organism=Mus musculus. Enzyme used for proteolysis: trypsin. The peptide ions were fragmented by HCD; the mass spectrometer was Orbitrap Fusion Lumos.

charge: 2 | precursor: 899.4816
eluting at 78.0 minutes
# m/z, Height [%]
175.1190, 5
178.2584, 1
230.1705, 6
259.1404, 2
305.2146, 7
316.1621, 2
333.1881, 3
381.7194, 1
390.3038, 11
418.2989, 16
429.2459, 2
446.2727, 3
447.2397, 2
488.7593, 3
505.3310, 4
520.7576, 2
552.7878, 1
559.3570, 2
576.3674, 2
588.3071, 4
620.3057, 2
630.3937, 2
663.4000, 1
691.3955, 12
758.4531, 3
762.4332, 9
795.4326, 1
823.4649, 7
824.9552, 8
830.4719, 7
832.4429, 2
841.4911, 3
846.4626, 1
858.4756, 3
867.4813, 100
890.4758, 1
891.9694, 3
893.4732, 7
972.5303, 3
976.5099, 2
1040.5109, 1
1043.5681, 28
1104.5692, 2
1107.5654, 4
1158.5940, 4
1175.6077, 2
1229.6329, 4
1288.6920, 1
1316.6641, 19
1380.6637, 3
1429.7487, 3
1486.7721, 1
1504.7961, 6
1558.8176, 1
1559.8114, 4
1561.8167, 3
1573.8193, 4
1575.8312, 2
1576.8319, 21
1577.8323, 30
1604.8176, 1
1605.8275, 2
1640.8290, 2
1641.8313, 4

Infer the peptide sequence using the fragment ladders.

Precursor (2+) at m/z 899.4816: neutral mass 1796.949 Da.

y ladder, read from the C-terminal end, beginning with water plus a proton (19.018):
y1 175.1190: +156.1012 = R
y3 333.1881: +158.0691 = maybe A + S, or G + T; order not shown
y4 446.2727: +113.0846 = L/I
y5 559.3570: +113.0843 = L/I
y6 630.3937: +71.0367 = A
y7 758.4531: +128.0594 = Q
y(n) 1107.5654: +349.1123 = an unassigned stretch
y(n) 1380.6637: +273.0983 = maybe C(+57.02) + L/I, or S + W; order not shown
From the final y ion to the full peptide (MH+): 417.29 = L/I with the terminal +304.21

Here is the b series, read from the N-terminus and starting from a proton (1.007):
b1 418.2989: +417.2916 = L/I with the terminal +304.21
b2 505.3310: +87.0321 = S
b3 576.3674: +71.0364 = A
b4 691.3955: +115.0281 = D
b5 762.4332: +71.0377 = A
b6 893.4732: +131.0400 = M
b7 1040.5109: +147.0377 = M(+15.99)

From these steps alone: [TMTpro]-LSADAMM[Oxidation]QALL<158.0691>R. Any L could be I.

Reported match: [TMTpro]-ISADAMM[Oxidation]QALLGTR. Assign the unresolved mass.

158.0691 = GT (calculated 158.069)
Whole peptide: calculated 1796.945 Da, measured 1796.949.

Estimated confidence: 98%
What each peak is:
| m/z | ion |
|---|---|
| 175.1190 | y_1 |
| 333.1881 | y_3 |
| 446.2727 | y_4 |
| 559.3570 | y_5 |
| 630.3937 | y_6 |
| 758.4531 | y_7 |
| 1107.5654 | y_10 |
| 1380.6637 | y_13 |
| 418.2989 | b_1 |
| 505.3310 | b_2 |
| 576.3674 | b_3 |
| 691.3955 | b_4 |
| 762.4332 | b_5 |
| 893.4732 | b_6 |
| 1040.5109 | b_7 |
| 259.1404 | y_2-NH3 |
| 316.1621 | y_3-NH3 |
| 429.2459 | y_4-NH3 |
| 841.4911 | y_8-CH4SO |
| 972.5303 | y_9-CH4SO |
| 1043.5681 | y_10-CH4SO |
| 1158.5940 | y_11-CH4SO |
| 1229.6329 | y_12-CH4SO |
| 1316.6641 | y_13-CH4SO |
| 976.5099 | b_7-CH4SO |
| 1104.5692 | b_8-CH4SO |
| 1175.6077 | b_9-CH4SO |
| 1288.6920 | b_10-CH4SO |
| 1504.7961 | b_12-H2O |
| 1605.8275 | b_13-H2O |
| 390.3038 | a_1 |
| 663.4000 | a_4 |
| 867.4813 | precursor-CH4SO(2+) |
| 890.4758 | precursor-H2O(2+) |
| 305.2146 | whole tag |